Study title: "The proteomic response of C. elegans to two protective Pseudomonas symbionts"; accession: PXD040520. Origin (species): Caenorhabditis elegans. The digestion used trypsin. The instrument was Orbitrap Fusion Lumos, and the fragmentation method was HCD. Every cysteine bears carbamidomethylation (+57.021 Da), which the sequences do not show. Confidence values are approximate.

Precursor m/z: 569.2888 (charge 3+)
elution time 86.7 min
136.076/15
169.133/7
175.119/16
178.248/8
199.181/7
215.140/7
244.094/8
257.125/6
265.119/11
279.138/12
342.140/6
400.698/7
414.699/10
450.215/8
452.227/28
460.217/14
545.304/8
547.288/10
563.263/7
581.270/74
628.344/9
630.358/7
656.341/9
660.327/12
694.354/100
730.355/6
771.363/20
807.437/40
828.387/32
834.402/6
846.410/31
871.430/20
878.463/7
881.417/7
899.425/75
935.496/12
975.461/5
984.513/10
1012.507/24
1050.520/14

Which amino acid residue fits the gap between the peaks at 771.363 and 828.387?
Difference 57.024, in line with glycine (G) (residue mass 57.021).

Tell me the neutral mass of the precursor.
Using (m/z − 1.00728) × 3, the mass is 1704.845 Da.

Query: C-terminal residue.
That is arginine (R).

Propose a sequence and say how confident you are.
SRDTPVDGALLENYR, 0.99

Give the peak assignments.
y1 at 175.119, y3 at 452.227, y4 at 581.270, y5 at 694.354, y6 at 807.437, y8 at 935.496, y9 at 1050.520, b4 at 460.217, b5^2+ at 279.138, b6 at 656.341, b7 at 771.363, b8 at 828.387, b8^2+ at 414.699, b9 at 899.425, b9^2+ at 450.215, b10 at 1012.507, y4-H2O at 563.263, b3-NH3 at 342.140, b9-H2O at 881.417, a6 at 628.344, a9 at 871.430, a10 at 984.513, int(EN) at 244.094, imm(Y) at 136.076

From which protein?
N-acetyltransferase domain-containing protein (CELE_F21C10.9, Q19661), residues 122 to 136.